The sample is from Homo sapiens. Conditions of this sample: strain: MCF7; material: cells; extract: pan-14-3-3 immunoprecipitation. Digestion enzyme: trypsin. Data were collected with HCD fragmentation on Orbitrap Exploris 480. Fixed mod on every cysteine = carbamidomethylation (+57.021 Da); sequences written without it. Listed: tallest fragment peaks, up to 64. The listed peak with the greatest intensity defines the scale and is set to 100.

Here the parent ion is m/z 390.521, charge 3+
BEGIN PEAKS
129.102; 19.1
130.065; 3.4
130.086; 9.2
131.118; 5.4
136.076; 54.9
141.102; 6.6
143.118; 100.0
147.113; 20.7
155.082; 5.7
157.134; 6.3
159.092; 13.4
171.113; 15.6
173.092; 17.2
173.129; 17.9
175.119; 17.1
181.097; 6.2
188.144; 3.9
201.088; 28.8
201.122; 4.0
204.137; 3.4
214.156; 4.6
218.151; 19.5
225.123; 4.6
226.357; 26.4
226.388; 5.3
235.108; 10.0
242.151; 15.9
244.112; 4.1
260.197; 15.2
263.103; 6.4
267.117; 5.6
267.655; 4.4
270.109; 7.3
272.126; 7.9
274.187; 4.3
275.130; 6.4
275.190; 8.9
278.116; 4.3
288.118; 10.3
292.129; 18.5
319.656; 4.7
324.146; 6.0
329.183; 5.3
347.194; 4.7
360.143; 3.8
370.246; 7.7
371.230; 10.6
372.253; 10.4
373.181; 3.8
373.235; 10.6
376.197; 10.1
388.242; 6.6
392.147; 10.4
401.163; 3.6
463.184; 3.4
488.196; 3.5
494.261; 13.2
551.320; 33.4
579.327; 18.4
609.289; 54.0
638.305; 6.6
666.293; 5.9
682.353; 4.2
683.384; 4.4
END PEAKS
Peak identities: 136.08 [imm(Y)], 551.32 [y4], 201.09 [b2], 147.11 [y1], 129.10 [y1-H2O], 173.09 [a2], 260.20 [y2], 371.23 [y3-NH3], 288.12 [int(AES)], 376.20 [y6-H2O(2+)], 130.09 [y1-NH3], 272.13 [b3], 370.25 [y3-H2O], 270.11 [int(AES-H2O)], 682.35 [y5], 401.16 [b4], 488.20 [b5]
Candidate peptides:
1. AEAESMYQIK, 0.99
PTMs: none
Molecular formula: C50H80N12O18S
Share of listed intensity explained: 33%
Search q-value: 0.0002
From protein: Keratin, type II cytoskeletal 8 (KRT8, P05787)
Protein positions: 276-285